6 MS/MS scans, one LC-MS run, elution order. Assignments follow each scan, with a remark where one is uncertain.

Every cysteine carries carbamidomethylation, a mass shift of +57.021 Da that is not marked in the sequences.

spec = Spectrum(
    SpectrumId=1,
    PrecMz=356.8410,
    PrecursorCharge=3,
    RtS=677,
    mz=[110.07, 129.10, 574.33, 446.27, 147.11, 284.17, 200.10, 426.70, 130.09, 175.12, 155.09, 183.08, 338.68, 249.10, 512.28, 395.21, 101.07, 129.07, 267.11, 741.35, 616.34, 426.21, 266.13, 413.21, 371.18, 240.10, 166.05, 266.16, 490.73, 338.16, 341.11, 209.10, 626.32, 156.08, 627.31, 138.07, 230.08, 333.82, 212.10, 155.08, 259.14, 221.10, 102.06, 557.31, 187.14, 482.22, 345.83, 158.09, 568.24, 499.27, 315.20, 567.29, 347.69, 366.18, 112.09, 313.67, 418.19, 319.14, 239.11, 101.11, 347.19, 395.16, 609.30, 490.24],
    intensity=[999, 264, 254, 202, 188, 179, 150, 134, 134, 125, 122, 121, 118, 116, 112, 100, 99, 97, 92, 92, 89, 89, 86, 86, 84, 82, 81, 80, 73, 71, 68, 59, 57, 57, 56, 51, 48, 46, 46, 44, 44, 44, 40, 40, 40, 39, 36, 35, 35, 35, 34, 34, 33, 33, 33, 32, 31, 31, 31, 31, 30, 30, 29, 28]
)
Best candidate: AQQN[+0.9840]NVEHK
Assignment confidence: good
Also possible: AQQNN[+0.9840]VEHK (speculative)
The peaks do not settle the modification site.
Backbone bonds with an ion: 7 of 8
Source protein: Small ribosomal subunit protein eS7 (RPS7, P62081)
Fragment ions, assuming the first:
mz,ion
147.11,y1 +K
284.17,y2 +H
413.21,y3 +E
512.28,y4 +V
626.32,y5 +N
313.67,y5++
741.35,y6 +N[+0.9840]
371.18,y6++
200.10,b2 +AQ
129.10,y1-H2O
130.09,y1-NH3
266.16,y2-H2O
395.21,y3-H2O
609.30,y5-NH3
426.21,y7-H2O++
426.70,y7-NH3++
490.24,y8-H2O++
490.73,y8-NH3++
183.08,b2-NH3
230.08,internal N[+0.9840]N
239.11,internal EH-CO
249.10,internal EH-H2O
267.11,internal EH
366.18,internal VEH
101.07,immonium Q
101.11,immonium K
102.06,immonium E
110.07,immonium H

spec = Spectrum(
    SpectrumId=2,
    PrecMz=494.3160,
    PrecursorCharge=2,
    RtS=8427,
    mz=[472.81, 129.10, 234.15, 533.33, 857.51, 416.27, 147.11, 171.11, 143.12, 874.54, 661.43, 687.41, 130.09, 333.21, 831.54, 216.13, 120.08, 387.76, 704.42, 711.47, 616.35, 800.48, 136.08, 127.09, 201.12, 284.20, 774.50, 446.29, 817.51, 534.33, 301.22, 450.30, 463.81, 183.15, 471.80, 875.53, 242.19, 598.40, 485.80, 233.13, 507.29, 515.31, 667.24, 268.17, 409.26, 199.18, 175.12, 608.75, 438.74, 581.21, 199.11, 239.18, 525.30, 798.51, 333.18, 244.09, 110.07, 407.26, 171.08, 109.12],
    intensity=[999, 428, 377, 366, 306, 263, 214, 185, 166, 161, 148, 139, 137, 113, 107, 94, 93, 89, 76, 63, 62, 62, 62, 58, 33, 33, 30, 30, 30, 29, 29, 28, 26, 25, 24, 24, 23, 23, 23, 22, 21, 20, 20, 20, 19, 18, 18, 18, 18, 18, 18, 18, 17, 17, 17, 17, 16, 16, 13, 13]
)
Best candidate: [+43.0058]-LGLKSLVSK
Assignment confidence: fair
Also possible: [+43.0058]-LGIKSLVSK (speculative)
I/L variants: identical fragment masses.
Fragment ions, assuming the first:
mz,ion
147.11,y1 +K
234.15,y2 +S
333.21,y3 +V
446.29,y4 +L
533.33,y5 +S
661.43,y6 +K
774.50,y7 +L
387.76,y7++
831.54,y8 +G
416.27,y8++
130.09,y1-NH3
216.13,y2-H2O
407.26,y8-H2O++
129.10,a1
485.80,p-NH3++
143.12,internal GL-CO
171.11,internal GL
201.12,internal SL
242.19,internal LK

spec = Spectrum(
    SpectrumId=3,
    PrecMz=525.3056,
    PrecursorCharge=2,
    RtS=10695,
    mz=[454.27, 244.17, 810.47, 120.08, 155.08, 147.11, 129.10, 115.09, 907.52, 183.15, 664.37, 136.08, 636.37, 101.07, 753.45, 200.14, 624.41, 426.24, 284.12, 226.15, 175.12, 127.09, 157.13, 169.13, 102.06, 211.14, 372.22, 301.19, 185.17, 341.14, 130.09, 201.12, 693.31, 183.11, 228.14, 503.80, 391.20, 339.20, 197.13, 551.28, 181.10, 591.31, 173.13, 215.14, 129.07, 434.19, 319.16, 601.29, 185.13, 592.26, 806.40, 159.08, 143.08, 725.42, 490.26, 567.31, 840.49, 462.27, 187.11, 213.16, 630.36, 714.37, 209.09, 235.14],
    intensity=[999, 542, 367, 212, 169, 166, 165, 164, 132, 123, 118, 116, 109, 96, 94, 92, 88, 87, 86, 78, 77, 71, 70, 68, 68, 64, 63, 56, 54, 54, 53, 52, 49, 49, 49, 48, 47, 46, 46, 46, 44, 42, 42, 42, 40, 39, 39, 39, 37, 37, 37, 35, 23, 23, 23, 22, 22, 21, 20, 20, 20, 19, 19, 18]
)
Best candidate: [+43.0058]-VPGEGLPLPK
Assignment confidence: firm
Backbone bonds with an ion: 6 of 9
Source protein: DnaJ homolog subfamily B member 1 (DNAJB1, P25685)
Fragment ions:
mz,ion
147.11,y1 +K
244.17,y2 +P
624.41,y6
753.45,y7 +E
810.47,y8 +G
907.52,y9 +P
454.27,y9++
143.08,b1 +[+43.0058]-V
129.10,y1-H2O
130.09,y1-NH3
226.15,y2-H2O
115.09,a1
127.09,internal PG-CO
155.08,internal PG
183.15,internal LP-CO
211.14,internal LP
284.12,internal PGE
341.14,internal PGEG
551.28,internal PGEGLP
102.06,immonium E

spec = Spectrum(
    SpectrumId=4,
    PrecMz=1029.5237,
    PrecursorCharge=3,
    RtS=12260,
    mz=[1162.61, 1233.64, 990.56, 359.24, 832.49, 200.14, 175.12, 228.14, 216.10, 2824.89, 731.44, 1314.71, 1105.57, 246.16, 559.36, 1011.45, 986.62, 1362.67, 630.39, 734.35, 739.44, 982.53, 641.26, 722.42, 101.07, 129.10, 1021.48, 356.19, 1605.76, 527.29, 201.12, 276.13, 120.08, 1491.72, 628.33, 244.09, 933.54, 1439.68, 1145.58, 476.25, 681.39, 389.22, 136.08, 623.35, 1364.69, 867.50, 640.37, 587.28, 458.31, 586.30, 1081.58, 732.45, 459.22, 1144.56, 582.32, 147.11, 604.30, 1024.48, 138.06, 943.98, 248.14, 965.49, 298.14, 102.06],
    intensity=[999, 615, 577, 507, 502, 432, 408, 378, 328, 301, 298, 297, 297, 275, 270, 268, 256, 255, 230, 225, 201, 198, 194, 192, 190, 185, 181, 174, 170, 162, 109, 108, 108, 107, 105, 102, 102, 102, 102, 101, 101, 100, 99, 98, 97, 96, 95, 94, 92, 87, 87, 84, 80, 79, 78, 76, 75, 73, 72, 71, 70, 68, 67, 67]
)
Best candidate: NIGAK[+43.0058]LVQDVANNTNEEAGDGTTTATVLAR
Assignment confidence: tentative
Also possible: [+43.0058]-NIGAKLVQDVANNTNEEAGDGTTTATVLAR (speculative)
The peaks do not settle the modification site.
Source protein: 60 kDa heat shock protein, mitochondrial (HSPD1, P10809)
Fragment ions, assuming the first:
mz,ion
175.12,y1 +R
246.16,y2 +A
359.24,y3 +L
458.31,y4 +V
559.36,y5 +T
630.39,y6 +A
731.44,y7 +T
832.49,y8 +T
933.54,y9 +T
990.56,y10 +G
1105.57,y11 +D
1162.61,y12 +G
1233.64,y13 +A
1362.67,y14 +E
1491.72,y15 +E
1605.76,y16 +N
228.14,b2 +NI
356.19,b4 +GA
527.29,b5 +K[+43.0058]
640.37,b6 +L
739.44,b7 +V
867.50,b8 +Q
982.53,b9 +D
1081.58,b10 +V
1145.58,y12-NH3
623.35,b6-NH3
722.42,b7-NH3
965.49,b9-NH3
200.14,a2
201.12,internal TV
216.10,internal NT
244.09,internal QD
101.07,immonium Q
102.06,immonium E

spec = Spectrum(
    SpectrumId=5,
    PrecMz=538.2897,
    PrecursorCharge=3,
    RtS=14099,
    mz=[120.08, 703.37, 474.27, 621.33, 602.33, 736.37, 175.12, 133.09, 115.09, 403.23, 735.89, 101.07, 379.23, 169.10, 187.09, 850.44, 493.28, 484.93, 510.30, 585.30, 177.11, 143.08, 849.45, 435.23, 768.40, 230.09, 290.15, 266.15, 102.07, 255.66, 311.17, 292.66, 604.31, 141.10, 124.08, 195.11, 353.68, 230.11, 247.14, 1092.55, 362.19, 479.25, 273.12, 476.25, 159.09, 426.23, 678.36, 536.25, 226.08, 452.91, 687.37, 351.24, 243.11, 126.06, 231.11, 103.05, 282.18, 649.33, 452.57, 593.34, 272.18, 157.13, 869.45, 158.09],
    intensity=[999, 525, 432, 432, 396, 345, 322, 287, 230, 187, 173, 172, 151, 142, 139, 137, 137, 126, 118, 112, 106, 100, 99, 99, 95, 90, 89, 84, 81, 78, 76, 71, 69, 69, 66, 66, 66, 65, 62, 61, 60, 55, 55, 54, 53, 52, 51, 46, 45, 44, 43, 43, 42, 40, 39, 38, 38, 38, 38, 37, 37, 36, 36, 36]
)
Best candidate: [+43.0058]-VPPAINQFTQALDR
Assignment confidence: firm
Backbone bonds with an ion: 11 of 13
Source protein: Large ribosomal subunit protein eL8 (RPL7A, P62424)
Fragment ions:
mz,ion
175.12,y1 +R
290.15,y2 +D
403.23,y3 +L
474.27,y4 +A
602.33,y5 +Q
703.37,y6 +T
850.44,y7 +F
1092.55,y9 +NQ
426.23,y11+++ +AI
687.37,y12++ +P
735.89,y13++ +P
143.08,b1 +[+43.0058]-V
158.09,y1-NH3
273.12,y2-NH3
585.30,y5-NH3
292.66,y5-H2O++
678.36,y12-H2O++
115.09,a1
141.10,internal PA-CO
169.10,internal PA
195.11,internal PP
230.11,internal TQ
243.11,internal NQ
266.15,internal PPA
282.18,internal PAI
379.23,internal PPAI
493.28,internal PPAIN
621.33,internal PPAINQ
101.07,immonium Q
120.08,immonium F

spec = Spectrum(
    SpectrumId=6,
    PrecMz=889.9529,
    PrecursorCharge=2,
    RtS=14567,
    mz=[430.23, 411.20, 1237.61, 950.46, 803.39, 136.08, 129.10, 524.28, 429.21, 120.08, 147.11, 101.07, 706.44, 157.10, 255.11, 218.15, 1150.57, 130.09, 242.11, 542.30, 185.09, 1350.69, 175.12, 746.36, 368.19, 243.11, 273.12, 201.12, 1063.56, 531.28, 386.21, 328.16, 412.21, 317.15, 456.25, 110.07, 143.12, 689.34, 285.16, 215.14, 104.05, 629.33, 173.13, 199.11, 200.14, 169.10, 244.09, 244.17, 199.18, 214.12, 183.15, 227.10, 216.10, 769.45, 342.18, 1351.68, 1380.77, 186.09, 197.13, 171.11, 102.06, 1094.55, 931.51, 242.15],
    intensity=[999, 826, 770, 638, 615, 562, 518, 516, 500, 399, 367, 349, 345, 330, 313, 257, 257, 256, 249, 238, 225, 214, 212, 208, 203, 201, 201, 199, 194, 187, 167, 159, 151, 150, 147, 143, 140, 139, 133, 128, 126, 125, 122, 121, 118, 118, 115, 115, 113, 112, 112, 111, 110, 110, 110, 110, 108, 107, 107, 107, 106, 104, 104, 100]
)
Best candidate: [+43.0058]-LGNTISSLFGGGTTPDAK
Assignment confidence: firm
Backbone bonds with an ion: 14 of 17
Source protein: Hypoxia up-regulated protein 1 (HYOU1, Q9Y4L1)
Fragment ions:
mz,ion
147.11,y1 +K
218.15,y2 +A
430.23,y4 +PD
531.28,y5 +T
689.34,y7 +GT
746.36,y8 +G
803.39,y9 +G
950.46,y10 +F
1150.57,y12 +SL
1237.61,y13 +S
1350.69,y14 +I
157.10,b1 +[+43.0058]-L
214.12,b2 +G
328.16,b3 +N
429.21,b4 +T
542.30,b5 +I
629.33,b6 +S
130.09,y1-NH3
200.14,y2-H2O
201.12,y2-NH3
412.21,y4-H2O
411.20,b4-H2O
524.28,b5-H2O
129.10,a1
171.11,internal TP-CO
197.13,internal TI-H2O
199.11,internal TP
215.14,internal TI
216.10,internal NT
255.11,internal GNT-H2O
273.12,internal GNT
317.15,internal GGTT
120.08,immonium F

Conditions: The sample was prepared from Homo sapiens. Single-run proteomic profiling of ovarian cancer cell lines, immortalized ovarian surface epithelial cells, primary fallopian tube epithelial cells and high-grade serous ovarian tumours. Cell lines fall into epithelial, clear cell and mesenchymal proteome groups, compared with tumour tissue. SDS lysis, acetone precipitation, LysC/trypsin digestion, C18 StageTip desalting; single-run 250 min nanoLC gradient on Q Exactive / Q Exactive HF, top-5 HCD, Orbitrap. Conditions of this sample: material: cell line; strain: IGROV1CP. Digestion was done with trypsin. Tandem mass spectra were obtained by HCD.